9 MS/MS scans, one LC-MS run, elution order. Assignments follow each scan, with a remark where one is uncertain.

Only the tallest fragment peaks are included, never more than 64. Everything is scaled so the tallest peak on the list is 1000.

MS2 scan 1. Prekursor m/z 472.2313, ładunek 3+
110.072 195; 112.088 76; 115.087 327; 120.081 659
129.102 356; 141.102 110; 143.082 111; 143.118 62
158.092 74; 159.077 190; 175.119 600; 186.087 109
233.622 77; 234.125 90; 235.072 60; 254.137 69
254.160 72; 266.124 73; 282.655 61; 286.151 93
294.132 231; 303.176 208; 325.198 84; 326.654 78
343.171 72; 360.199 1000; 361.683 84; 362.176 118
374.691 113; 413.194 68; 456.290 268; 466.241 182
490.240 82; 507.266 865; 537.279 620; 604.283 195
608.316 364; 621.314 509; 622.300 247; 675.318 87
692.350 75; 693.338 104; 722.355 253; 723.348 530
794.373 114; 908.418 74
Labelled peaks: 175.119 [y1+]; 303.176 [y2+]; 360.199 [y3+]; 507.266 [y4+]; 254.137 [y4++]; 621.314 [y5+]; 692.350 [y6+]; 325.198 [b3+]; 537.279 [b5+]; 608.316 [b6+]; 723.348 [b7+]; 362.176 [b7++]; 794.373 [b8+]; 908.418 [b9+]; 158.092 [y1-NH3+]; 286.151 [y2-NH3+]; 343.171 [y3-NH3+]; 490.240 [y4-NH3+]; 604.283 [y5-NH3+]; 675.318 [y6-NH3+]; 141.102 [a2+]; 186.087 [AN internal]; 254.160 [PR internal]; 466.241 [PRPD internal]; 112.088 [imm R-NH3]; 120.081 [imm F]
Possible identities:
1. APRPDAN[+0.9840]ANFGQR: fairly confident, 85%
2. APRPDANAN[+0.9840]FGQR: doubtful, 10%
Calculated mass: 1413.6749 Da | Neutral mass: 1413.672 Da

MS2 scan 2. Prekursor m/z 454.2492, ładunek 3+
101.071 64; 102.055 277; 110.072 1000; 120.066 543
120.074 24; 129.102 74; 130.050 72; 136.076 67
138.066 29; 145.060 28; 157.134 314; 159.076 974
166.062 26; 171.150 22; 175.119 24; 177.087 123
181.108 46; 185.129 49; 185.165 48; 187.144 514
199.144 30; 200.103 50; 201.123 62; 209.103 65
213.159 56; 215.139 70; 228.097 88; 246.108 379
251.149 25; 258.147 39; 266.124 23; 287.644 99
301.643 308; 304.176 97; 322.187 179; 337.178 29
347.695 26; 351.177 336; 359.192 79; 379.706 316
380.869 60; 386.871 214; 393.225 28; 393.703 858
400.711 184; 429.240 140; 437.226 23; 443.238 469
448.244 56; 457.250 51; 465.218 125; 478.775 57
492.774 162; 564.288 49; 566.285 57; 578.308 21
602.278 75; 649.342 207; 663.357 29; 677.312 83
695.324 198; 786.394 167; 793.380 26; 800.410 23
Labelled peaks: 120.066 [y1+]; 177.087 [y2+]; 185.129 [b2+]; 322.187 [b3+]; 393.225 [b4+]; 578.308 [b6+]; 649.342 [b7+]; 786.394 [b8+]; 393.703 [b8++]; 443.238 [b9++]; 492.774 [b10++]; 102.055 [y1-H2O+]; 159.076 [y2-H2O+]; 246.108 [y3-H2O+]; 359.192 [y4-H2O+]; 347.695 [y7-H2O++]; 304.176 [b3-H2O+]; 157.134 [a2+]; 448.244 [parent-H2O+++]; 145.060 [SG internal]; 171.150 [VV-CO internal]; 181.108 [HA-CO internal]; 185.165 [VL-CO internal]; 199.144 [VV internal]; 200.103 [AQ internal]; 201.123 [LS internal]; 209.103 [HA internal]; 213.159 [VL internal]; 251.149 [LH internal]; 258.147 [LSG internal]; 266.124 [GAH internal]; 101.071 [imm Q]; 110.072 [imm H]
Possible identities:
1. ALHAQGAHVVLSGT: confident, 99%
Calculated mass: 1359.7259 Da | Neutral mass: 1359.726 Da | Termini: one end was not made by the enzyme

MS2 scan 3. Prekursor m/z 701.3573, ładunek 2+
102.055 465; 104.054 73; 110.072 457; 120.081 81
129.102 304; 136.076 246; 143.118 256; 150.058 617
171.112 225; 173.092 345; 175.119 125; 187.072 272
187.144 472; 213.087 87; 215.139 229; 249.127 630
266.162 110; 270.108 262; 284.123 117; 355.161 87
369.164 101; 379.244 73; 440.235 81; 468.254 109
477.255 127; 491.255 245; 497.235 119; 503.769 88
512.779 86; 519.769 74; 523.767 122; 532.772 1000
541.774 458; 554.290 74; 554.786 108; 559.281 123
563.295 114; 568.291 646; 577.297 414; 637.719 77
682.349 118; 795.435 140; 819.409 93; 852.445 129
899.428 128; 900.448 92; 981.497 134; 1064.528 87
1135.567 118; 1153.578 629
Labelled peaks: 150.058 [y1+]; 249.127 [y2+]; 266.162 [b2+]; 379.244 [b3+]; 682.349 [b6+]; 795.435 [b7+]; 852.445 [b8+]; 981.497 [b9+]; 491.255 [b9++]; 541.774 [b10++]; 1153.578 [b11+]; 577.297 [b11++]; 1064.528 [b10-H2O+]; 532.772 [b10-H2O++]; 1135.567 [b11-H2O+]; 568.291 [b11-H2O++]; 143.118 [LG-CO internal]; 171.112 [LG internal]; 173.092 [TA internal]; 187.072 [GE internal]; 187.144 [LT-CO internal]; 215.139 [LT internal]; 102.055 [imm E]; 104.054 [imm M]; 110.072 [imm H]
Possible identities:
1. HKLTSDLGETAVM: confident, 99%
Calculated mass: 1400.6970 Da | Neutral mass: 1400.700 Da | Termini: one end was not made by the enzyme

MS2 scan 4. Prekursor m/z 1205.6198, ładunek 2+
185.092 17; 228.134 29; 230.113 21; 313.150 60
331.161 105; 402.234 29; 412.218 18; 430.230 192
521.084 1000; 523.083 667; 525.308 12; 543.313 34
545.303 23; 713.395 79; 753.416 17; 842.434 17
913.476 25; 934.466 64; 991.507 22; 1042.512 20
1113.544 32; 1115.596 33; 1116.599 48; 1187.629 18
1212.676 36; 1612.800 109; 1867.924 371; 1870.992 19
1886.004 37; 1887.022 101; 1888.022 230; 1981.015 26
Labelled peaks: 545.303 [y5+]; 713.395 [y7+]; 842.434 [y8+]; 913.476 [y9+]; 1042.512 [y10+]; 1113.544 [y11+]; 1612.800 [y16+]; 1867.924 [y19+]; 934.466 [y19++]; 1981.015 [y20+]; 331.161 [b3+]; 430.230 [b4+]; 543.313 [b5+]; 185.092 [b2-H2O+]; 313.150 [b3-H2O+]; 412.218 [b4-H2O+]; 525.308 [b5-H2O+]; 402.234 [a4+]
Possible identities:
1. TTQVIPGTPATMVAEAEPAPATTR: fairly confident, 90%
Calculated mass: 2409.2210 Da | Neutral mass: 2409.225 Da

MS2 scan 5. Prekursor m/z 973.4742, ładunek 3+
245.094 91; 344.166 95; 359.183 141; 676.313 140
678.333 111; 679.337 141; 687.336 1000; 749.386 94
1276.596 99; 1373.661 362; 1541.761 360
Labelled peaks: 749.386 [y6+]; 1276.596 [y11+]; 1373.661 [y12+]; 687.336 [y12++]; 1541.761 [y14+]; 359.183 [y2-H2O+]; 678.333 [y12-H2O++]; 245.094 [PM[+15.9949] internal]; 676.313 [PM[+15.9949]VANF internal]
Possible identities:
1. GMDTLALPM[+15.9949]VANFPAPPTEEASTAIW[+15.9949]R: doubtful, 20%
2. GM[+15.9949]DTLALPMVANFPAPPTEEASTAIW[+15.9949]R: doubtful, 15%
Neutral mass: 2917.401 Da

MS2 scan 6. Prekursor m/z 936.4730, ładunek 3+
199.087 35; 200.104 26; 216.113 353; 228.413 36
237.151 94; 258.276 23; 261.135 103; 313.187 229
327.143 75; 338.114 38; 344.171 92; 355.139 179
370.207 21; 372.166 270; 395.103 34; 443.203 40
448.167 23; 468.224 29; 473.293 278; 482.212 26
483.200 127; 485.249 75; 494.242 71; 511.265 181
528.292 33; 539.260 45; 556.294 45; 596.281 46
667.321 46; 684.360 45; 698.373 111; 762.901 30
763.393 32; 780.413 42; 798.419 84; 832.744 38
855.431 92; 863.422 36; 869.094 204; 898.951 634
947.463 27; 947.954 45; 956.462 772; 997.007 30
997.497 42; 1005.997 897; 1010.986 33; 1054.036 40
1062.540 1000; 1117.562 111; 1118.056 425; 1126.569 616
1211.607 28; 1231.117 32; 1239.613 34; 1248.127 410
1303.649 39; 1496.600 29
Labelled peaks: none
Possible identities: unknown
Neutral mass: 2806.397 Da

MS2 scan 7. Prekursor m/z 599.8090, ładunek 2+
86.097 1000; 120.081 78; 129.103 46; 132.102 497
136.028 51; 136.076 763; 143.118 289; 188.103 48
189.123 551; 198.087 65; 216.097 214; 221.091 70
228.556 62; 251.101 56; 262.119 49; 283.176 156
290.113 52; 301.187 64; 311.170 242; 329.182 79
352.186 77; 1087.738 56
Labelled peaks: 132.102 [y1+]; 189.123 [y2+]; 352.186 [y3+]; 216.097 [b3+]; 329.182 [b4+]; 198.087 [b3-H2O+]; 311.170 [b4-H2O+]; 188.103 [a3+]; 301.187 [a4+]; 221.091 [YG internal]; 251.101 [SY internal]; 262.119 [NF internal]; 86.097 [imm L/I]; 120.081 [imm F]; 136.076 [imm Y]
Possible identities:
1. GGTLLNFGSYGL: fairly confident, 90%
Calculated mass: 1197.6030 Da | Neutral mass: 1197.603 Da | Termini: one end was not made by the enzyme

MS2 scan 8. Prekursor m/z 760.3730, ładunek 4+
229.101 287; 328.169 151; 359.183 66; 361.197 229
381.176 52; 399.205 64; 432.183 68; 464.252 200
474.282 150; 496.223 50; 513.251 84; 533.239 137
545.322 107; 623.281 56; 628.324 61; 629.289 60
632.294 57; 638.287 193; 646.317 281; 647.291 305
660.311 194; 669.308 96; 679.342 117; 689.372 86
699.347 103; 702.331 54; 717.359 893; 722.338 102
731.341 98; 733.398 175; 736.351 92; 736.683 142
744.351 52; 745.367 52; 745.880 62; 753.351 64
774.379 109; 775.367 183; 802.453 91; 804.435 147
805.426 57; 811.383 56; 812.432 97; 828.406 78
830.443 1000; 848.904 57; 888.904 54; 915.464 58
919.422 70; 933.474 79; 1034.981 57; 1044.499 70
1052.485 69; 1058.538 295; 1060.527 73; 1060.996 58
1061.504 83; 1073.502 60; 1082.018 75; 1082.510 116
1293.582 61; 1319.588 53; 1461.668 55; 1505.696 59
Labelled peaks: 361.197 [y2+]; 474.282 [y3+]; 545.322 [y4+]; 733.398 [y6+]; 804.435 [y7+]; 933.474 [y8+]; 775.367 [y14++]; 848.904 [y15++]; 533.239 [b5+]; 646.317 [b6+]; 717.359 [b7+]; 359.183 [b7++]; 830.443 [b8+]; 464.252 [b9++]; 1058.538 [b10+]; 915.464 [y8-H2O+]; 629.289 [b6-NH3+]; 699.347 [b7-H2O+]; 812.432 [b8-H2O+]; 1044.499 [b20-H2O++]; 802.453 [a8+]; 229.101 [PM internal]; 328.169 [PMV internal]; 399.205 [PMVA internal]; 513.251 [PMVAN internal]
Possible identities:
1. KGMDTLALPMVANFPAPPTEEASTAIWR and an aluminium ion in place of three protons (+23.958 Da), position not fixed by the fragments: fairly confident, 90%
Neutral mass: 3037.463 Da

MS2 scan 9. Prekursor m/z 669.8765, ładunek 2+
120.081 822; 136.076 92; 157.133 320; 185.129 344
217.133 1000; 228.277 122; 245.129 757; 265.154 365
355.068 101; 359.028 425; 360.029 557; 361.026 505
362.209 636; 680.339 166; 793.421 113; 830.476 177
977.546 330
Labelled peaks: 265.154 [y2+]; 362.209 [y3+]; 185.129 [b2+]; 830.476 [b7+]; 977.546 [b8+]; 157.133 [a2+]; 217.133 [FP-CO internal]; 245.129 [FP internal]; 120.081 [imm F]
Possible identities:
1. ALLKEFQFPFV: fairly confident, 90%
Calculated mass: 1337.7384 Da | Neutral mass: 1337.738 Da | Termini: one end was not made by the enzyme

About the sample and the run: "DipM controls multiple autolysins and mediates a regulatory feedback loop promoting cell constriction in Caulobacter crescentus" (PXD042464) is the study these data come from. The biological material was derived from Caulobacter vibrioides. Recorded for this sample: strain: NA1000 derivative; material: cells; extract: anti-FLAG co-immunoprecipitation after formaldehyde crosslinking. The digestion used trypsin. The instrument in this experiment was Q Exactive Plus; ions were fragmented by HCD.